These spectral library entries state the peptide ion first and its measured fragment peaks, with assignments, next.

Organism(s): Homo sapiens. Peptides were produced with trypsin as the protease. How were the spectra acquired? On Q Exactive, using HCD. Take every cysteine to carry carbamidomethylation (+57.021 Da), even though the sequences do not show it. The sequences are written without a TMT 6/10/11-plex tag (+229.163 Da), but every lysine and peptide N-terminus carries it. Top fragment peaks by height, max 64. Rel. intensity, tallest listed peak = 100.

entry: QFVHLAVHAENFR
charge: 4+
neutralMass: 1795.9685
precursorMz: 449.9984
data:
- mz: 120.081
  intensity: 61
  ann: "immonium F"
- mz: 136.076
  intensity: 9
- mz: 143.118
  intensity: 11
- mz: 157.133
  intensity: 8
  ann: "int(LA-CO)"
- mz: 158.092
  intensity: 14
  ann: "y1-NH3"
- mz: 165.620
  intensity: 10
- mz: 166.061
  intensity: 7
- mz: 171.621
  intensity: 5
- mz: 173.092
  intensity: 5
- mz: 173.149
  intensity: 8
- mz: 175.119
  intensity: 37
  ann: "y1"
- mz: 178.134
  intensity: 10
- mz: 185.128
  intensity: 9
  ann: "int(LA)"
- mz: 192.631
  intensity: 12
- mz: 199.652
  intensity: 37
- mz: 203.082
  intensity: 8
- mz: 209.103
  intensity: 13
  ann: "int(HA)"
- mz: 223.155
  intensity: 23
  ann: "int(HL-CO)"
- mz: 230.170
  intensity: 78
  ann: "whole tag"
- mz: 234.123
  intensity: 11
- mz: 237.133
  intensity: 10
  ann: "int(VH)"
- mz: 244.093
  intensity: 5
  ann: "int(EN)"
- mz: 247.197
  intensity: 8
- mz: 248.180
  intensity: 96
- mz: 251.150
  intensity: 23
  ann: "int(HL)"
- mz: 304.176
  intensity: 18
  ann: "y2-H2O"
- mz: 305.161
  intensity: 12
  ann: "y2-NH3"
- mz: 322.187
  intensity: 21
  ann: "y2"
- mz: 330.233
  intensity: 48
  ann: "a1"
- mz: 345.976
  intensity: 8
- mz: 357.219
  intensity: 18
- mz: 358.228
  intensity: 100
  ann: "b1"
- mz: 359.203
  intensity: 15
- mz: 362.025
  intensity: 19
- mz: 364.024
  intensity: 5
- mz: 371.215
  intensity: 100
  ann: "b4++"
- mz: 376.275
  intensity: 29
- mz: 384.256
  intensity: 12
- mz: 387.188
  intensity: 31
  ann: "y6++"
- mz: 398.758
  intensity: 16
- mz: 419.203
  intensity: 12
  ann: "y3-NH3"
- mz: 421.255
  intensity: 9
  ann: "int(VHLA)"
- mz: 427.757
  intensity: 40
  ann: "b5++"
- mz: 435.785
  intensity: 10
- mz: 436.231
  intensity: 31
  ann: "y3"
- mz: 437.227
  intensity: 5
- mz: 463.276
  intensity: 53
  ann: "b6++"
- mz: 475.343
  intensity: 10
- mz: 477.301
  intensity: 27
  ann: "a2"
- mz: 505.297
  intensity: 96
  ann: "b2"
- mz: 513.311
  intensity: 8
- mz: 547.262
  intensity: 8
  ann: "y4-H2O"
- mz: 547.314
  intensity: 8
- mz: 565.273
  intensity: 38
  ann: "y4"
- mz: 576.370
  intensity: 13
  ann: "a3"
- mz: 604.365
  intensity: 91
  ann: "b3"
- mz: 636.309
  intensity: 72
  ann: "y5"
- mz: 713.431
  intensity: 8
  ann: "a4"
- mz: 741.424
  intensity: 19
  ann: "b4"
- mz: 773.369
  intensity: 28
  ann: "y6"
- mz: 872.435
  intensity: 8
  ann: "y7"
- mz: 925.543
  intensity: 9
  ann: "b6"
- mz: 943.476
  intensity: 16
  ann: "y8"
- mz: 1056.557
  intensity: 8
  ann: "y9"
Chance of being right: 0.99

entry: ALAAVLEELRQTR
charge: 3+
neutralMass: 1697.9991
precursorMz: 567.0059
data:
- mz: 120.081
  intensity: 6
- mz: 132.081
  intensity: 5
- mz: 136.076
  intensity: 5
- mz: 146.092
  intensity: 5
- mz: 157.134
  intensity: 5
  ann: "int(LA-CO)"
- mz: 158.092
  intensity: 4
  ann: "y1-NH3"
- mz: 159.092
  intensity: 35
- mz: 175.119
  intensity: 27
  ann: "y1"
- mz: 185.129
  intensity: 8
  ann: "int(LA)"
- mz: 187.087
  intensity: 4
- mz: 197.129
  intensity: 5
- mz: 215.139
  intensity: 6
  ann: "int(LE-CO)"
- mz: 230.170
  intensity: 37
  ann: "whole tag"
- mz: 242.150
  intensity: 4
  ann: "int(AAV)"
- mz: 243.133
  intensity: 5
  ann: "int(LE)"
- mz: 248.181
  intensity: 7
- mz: 253.166
  intensity: 5
- mz: 256.165
  intensity: 12
  ann: "int(LAA)"
- mz: 273.212
  intensity: 10
  ann: "a1"
- mz: 276.065
  intensity: 5
- mz: 276.166
  intensity: 8
  ann: "y2"
- mz: 301.207
  intensity: 21
  ann: "b1"
- mz: 337.208
  intensity: 35
  ann: "y5++"
- mz: 376.275
  intensity: 24
- mz: 386.296
  intensity: 5
  ann: "a2"
- mz: 387.198
  intensity: 6
  ann: "y3-NH3"
- mz: 401.730
  intensity: 13
  ann: "y6++"
- mz: 404.224
  intensity: 13
  ann: "y3"
- mz: 405.108
  intensity: 6
- mz: 414.291
  intensity: 23
  ann: "b2"
- mz: 485.328
  intensity: 54
  ann: "b3"
- mz: 519.150
  intensity: 10
- mz: 526.274
  intensity: 4
- mz: 528.371
  intensity: 7
  ann: "a4"
- mz: 539.339
  intensity: 27
- mz: 543.299
  intensity: 12
  ann: "y4-NH3"
- mz: 555.362
  intensity: 4
- mz: 556.366
  intensity: 100
  ann: "b4"
- mz: 627.439
  intensity: 5
  ann: "a5"
- mz: 632.234
  intensity: 7
- mz: 643.365
  intensity: 7
  ann: "y11++"
- mz: 648.395
  intensity: 4
  ann: "b10++"
- mz: 654.365
  intensity: 21
- mz: 655.434
  intensity: 53
  ann: "b5"
- mz: 656.382
  intensity: 18
  ann: "y5-NH3"
- mz: 699.906
  intensity: 12
  ann: "y12++"
- mz: 735.423
  intensity: 6
- mz: 742.419
  intensity: 4
- mz: 768.517
  intensity: 11
  ann: "b6"
- mz: 770.944
  intensity: 8
- mz: 771.444
  intensity: 11
- mz: 772.448
  intensity: 34
- mz: 785.427
  intensity: 19
  ann: "y6-NH3"
- mz: 871.462
  intensity: 8
- mz: 889.474
  intensity: 4
- mz: 896.462
  intensity: 6
- mz: 897.562
  intensity: 7
  ann: "b7"
- mz: 914.469
  intensity: 25
  ann: "y7-NH3"
- mz: 984.545
  intensity: 6
- mz: 1027.551
  intensity: 20
  ann: "y8-NH3"
- mz: 1044.578
  intensity: 4
  ann: "y8"
- mz: 1126.622
  intensity: 8
  ann: "y9-NH3"
- mz: 1197.660
  intensity: 9
  ann: "y10-NH3"
- mz: 1268.700
  intensity: 7
  ann: "y11-NH3"
Chance of being right: 0.99

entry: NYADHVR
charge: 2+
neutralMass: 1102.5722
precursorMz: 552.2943
data:
- mz: 136.076
  intensity: 2
  ann: "immonium Y"
- mz: 142.098
  intensity: 2
- mz: 158.092
  intensity: 3
  ann: "y1-NH3"
- mz: 173.150
  intensity: 2
- mz: 175.119
  intensity: 57
  ann: "y1"
- mz: 175.292
  intensity: 2
- mz: 175.891
  intensity: 2
- mz: 176.160
  intensity: 2
- mz: 181.098
  intensity: 2
- mz: 188.160
  intensity: 3
- mz: 194.447
  intensity: 2
- mz: 209.139
  intensity: 9
  ann: "int(HV-CO)"
- mz: 214.102
  intensity: 2
- mz: 225.098
  intensity: 2
  ann: "int(DH-CO)"
- mz: 230.170
  intensity: 40
  ann: "whole tag"
- mz: 237.134
  intensity: 12
  ann: "int(HV)"
- mz: 248.181
  intensity: 36
- mz: 253.094
  intensity: 4
  ann: "int(DH)"
- mz: 257.161
  intensity: 4
  ann: "y2-NH3"
- mz: 261.814
  intensity: 2
- mz: 274.187
  intensity: 3
  ann: "y2"
- mz: 316.219
  intensity: 4
  ann: "a1"
- mz: 317.203
  intensity: 2
- mz: 320.744
  intensity: 2
- mz: 344.213
  intensity: 18
  ann: "b1"
- mz: 376.209
  intensity: 4
- mz: 392.701
  intensity: 3
- mz: 394.219
  intensity: 14
  ann: "y3-NH3"
- mz: 401.706
  intensity: 13
- mz: 406.698
  intensity: 2
  ann: "b5-H2O++"
- mz: 411.246
  intensity: 68
  ann: "y3"
- mz: 413.588
  intensity: 2
- mz: 415.704
  intensity: 14
  ann: "b5++"
- mz: 417.394
  intensity: 2
- mz: 417.564
  intensity: 3
- mz: 427.708
  intensity: 2
- mz: 431.281
  intensity: 2
- mz: 450.266
  intensity: 3
- mz: 453.451
  intensity: 2
- mz: 465.236
  intensity: 3
  ann: "b6++"
- mz: 479.280
  intensity: 4
  ann: "a2"
- mz: 486.757
  intensity: 3
- mz: 497.318
  intensity: 2
- mz: 507.276
  intensity: 15
  ann: "b2"
- mz: 509.098
  intensity: 2
- mz: 522.279
  intensity: 3
- mz: 543.786
  intensity: 3
  ann: "prec-NH3++"
- mz: 578.314
  intensity: 10
  ann: "b3"
- mz: 595.340
  intensity: 3
- mz: 597.312
  intensity: 3
  ann: "y5"
- mz: 666.701
  intensity: 2
- mz: 673.270
  intensity: 3
- mz: 676.315
  intensity: 3
  ann: "b4-NH3"
- mz: 693.341
  intensity: 100
  ann: "b4"
- mz: 756.396
  intensity: 3
- mz: 760.372
  intensity: 4
  ann: "y6"
- mz: 830.401
  intensity: 14
  ann: "b5"
- mz: 901.478
  intensity: 3
- mz: 929.432
  intensity: 3
- mz: 930.454
  intensity: 3
- mz: 931.159
  intensity: 3
- mz: 945.457
  intensity: 10
- mz: 946.452
  intensity: 20
- mz: 949.463
  intensity: 11
Chance of being right: 0.99